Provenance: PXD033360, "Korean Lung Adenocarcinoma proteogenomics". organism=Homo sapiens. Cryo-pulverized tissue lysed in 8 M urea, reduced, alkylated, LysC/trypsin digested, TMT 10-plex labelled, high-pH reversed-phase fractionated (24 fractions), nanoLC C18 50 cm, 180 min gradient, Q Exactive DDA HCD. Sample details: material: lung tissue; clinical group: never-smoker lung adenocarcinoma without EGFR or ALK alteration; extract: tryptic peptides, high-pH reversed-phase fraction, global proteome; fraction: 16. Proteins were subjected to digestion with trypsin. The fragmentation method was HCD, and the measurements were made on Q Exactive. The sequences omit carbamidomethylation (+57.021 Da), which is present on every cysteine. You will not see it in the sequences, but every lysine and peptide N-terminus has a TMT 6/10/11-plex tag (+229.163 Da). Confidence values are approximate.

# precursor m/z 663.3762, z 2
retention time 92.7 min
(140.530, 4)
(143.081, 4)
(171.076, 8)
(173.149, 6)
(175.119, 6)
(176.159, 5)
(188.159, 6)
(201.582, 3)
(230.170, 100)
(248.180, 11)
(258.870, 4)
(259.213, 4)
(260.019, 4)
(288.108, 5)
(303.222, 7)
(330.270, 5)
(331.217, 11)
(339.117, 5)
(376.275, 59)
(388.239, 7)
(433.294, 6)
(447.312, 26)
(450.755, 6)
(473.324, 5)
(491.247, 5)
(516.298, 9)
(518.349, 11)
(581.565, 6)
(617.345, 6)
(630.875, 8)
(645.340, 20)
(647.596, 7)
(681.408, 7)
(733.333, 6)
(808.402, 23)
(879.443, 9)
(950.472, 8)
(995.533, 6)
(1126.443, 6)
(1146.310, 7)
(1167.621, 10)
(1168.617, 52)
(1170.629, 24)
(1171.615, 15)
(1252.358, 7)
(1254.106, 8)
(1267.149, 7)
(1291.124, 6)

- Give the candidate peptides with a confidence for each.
  TGQEYAAK
P(correct): 99%

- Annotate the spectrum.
  * 376.275 = y1 +K
* 447.312 = y2 +A
* 518.349 = y3 +A
* 681.408 = y4 +Y
* 995.533 = y7 +GQE
* 331.217 = b1 +T
* 388.239 = b2 +G
* 516.298 = b3 +Q
* 645.340 = b4 +E
* 808.402 = b5 +Y
* 879.443 = b6 +A
* 950.472 = b7 +A
* 303.222 = a1
* 617.345 = a4
* 230.170 = intact tag

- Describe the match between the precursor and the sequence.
  Theory gives m/z 663.3769; the error is then -1.1 ppm.

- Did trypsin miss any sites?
  Count: 0.

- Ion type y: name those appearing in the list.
  y1, y2, y3, y4 and y7.

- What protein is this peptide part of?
  Serine/threonine-protein kinase 17B (STK17B, O94768), residues 55 to 62; it is shared, with other genes numbering 1.